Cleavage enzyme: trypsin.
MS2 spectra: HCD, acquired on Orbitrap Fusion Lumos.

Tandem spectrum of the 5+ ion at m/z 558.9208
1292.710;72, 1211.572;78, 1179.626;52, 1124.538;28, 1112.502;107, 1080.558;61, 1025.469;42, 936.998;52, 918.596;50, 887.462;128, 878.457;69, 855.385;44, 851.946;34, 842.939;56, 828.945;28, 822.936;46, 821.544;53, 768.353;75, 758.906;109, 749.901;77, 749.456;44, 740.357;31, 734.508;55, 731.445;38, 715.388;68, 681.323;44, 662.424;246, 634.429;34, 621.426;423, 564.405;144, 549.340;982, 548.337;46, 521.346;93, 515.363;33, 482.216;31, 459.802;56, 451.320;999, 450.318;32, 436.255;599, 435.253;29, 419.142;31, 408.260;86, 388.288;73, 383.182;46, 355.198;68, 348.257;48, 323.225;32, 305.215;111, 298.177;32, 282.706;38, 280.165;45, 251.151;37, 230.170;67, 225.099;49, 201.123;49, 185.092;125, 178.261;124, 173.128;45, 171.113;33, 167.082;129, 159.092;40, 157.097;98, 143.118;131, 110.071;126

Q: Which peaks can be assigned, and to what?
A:
451.32  y1 +K[TMTpro]
564.41  y2 +L
282.71  y2(2+)
621.43  y3 +G
734.51  y4 +L
821.54  y5 +S
918.60  y6 +P
459.80  y6(2+)
436.26  b1 +[TMTpro]-M
549.34  b2 +L
662.42  b3 +I
749.46  b4 +S
1080.56  b7 +SED
1179.63  b8 +V
1292.71  b9 +L
715.39  b10(2+) +H
758.91  b11(2+) +S
851.95  b12(2+) +W
887.46  b13(2+) +A
937.00  b14(2+) +V
731.45  b4-H2O
749.90  b11-H2O(2+)
842.94  b12-H2O(2+)
878.46  b13-H2O(2+)
408.26  a1
521.35  a2
634.43  a3
143.12  internal AV-CO
157.10  internal PS-CO
167.08  internal PS-H2O
171.11  internal AV
173.13  internal IS-CO
185.09  internal PS
201.12  internal IS
225.10  internal HS
251.15  internal LH
280.17  internal PSL-H2O
298.18  internal PSL
355.20  internal AVPS
419.14  internal SSED
482.22  internal HSWA
110.07  immonium H
159.09  immonium W
305.22  intact tag

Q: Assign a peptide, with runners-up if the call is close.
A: [TMTpro]-MLISSEDVLHSWAVPSLGLK[TMTpro] - very high, 99%

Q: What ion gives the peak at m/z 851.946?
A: The peak at m/z 851.946 is assigned to b12(2+), which represents the first 12 residues (MLISSEDVLHSW), charge 2+.

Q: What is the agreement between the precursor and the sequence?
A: Calc. m/z 558.9202, error +1.1 ppm.

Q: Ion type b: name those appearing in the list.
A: b1, b2, b3, b4, b7, b8, b9, b10, b11, b12, b13 and b14.

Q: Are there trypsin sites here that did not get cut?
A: None were missed.